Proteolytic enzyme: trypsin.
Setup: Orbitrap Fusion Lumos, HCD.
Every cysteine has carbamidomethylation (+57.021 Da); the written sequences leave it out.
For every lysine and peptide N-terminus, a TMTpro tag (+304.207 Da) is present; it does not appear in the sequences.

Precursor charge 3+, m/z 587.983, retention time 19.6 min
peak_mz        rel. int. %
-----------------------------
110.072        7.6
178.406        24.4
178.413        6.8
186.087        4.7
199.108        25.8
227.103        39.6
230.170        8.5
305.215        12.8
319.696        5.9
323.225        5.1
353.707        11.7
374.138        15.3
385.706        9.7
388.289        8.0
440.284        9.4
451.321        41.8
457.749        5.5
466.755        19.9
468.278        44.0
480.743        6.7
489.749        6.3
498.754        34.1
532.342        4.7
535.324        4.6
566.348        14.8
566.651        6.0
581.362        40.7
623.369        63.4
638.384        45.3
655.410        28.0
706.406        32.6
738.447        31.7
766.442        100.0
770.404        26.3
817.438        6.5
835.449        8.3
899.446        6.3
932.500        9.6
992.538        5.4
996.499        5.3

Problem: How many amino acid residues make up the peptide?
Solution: 10 residues.

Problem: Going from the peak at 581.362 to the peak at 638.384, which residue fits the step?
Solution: Here the gap is 57.022, a match for glycine (G) with its residue mass of 57.021.

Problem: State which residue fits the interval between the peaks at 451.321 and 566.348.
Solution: It works out to 115.027, which fits aspartate (D) (residue mass 115.027).

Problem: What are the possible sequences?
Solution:
  YLGQPEM(ox)GDK | 99%

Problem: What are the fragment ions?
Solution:
451.321 y_1
566.348 y_2
623.369 y_3
770.404 y_4
385.706 y_4 2+
899.446 y_5
996.499 y_6
498.754 y_6 2+
468.278 b_1
581.362 b_2
638.384 b_3
766.442 b_4
992.538 b_6
706.406 y_4-CH4SO
353.707 y_4-CH4SO 2+
835.449 y_5-CH4SO
932.500 y_6-CH4SO
466.755 y_6-CH4SO 2+
489.749 y_6-H2O 2+
440.284 a_1
738.447 a_4
566.651 precursor-CH4SO 3+
186.087 int(GQ)
199.108 int(PE-CO)
227.103 int(PE)
374.138 int(PEM(ox))
305.215 cleaved tag

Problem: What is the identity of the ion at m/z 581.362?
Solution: The peak at m/z 581.362 is b_2: the first 2 residues (YL), charge 1+.

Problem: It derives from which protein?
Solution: Mediator of RNA polymerase II transcription subunit 18 (MED18, Q9BUE0), residues 87 to 96.

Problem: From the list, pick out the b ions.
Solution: b1, b2, b3, b4 and b6.

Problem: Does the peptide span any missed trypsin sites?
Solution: No.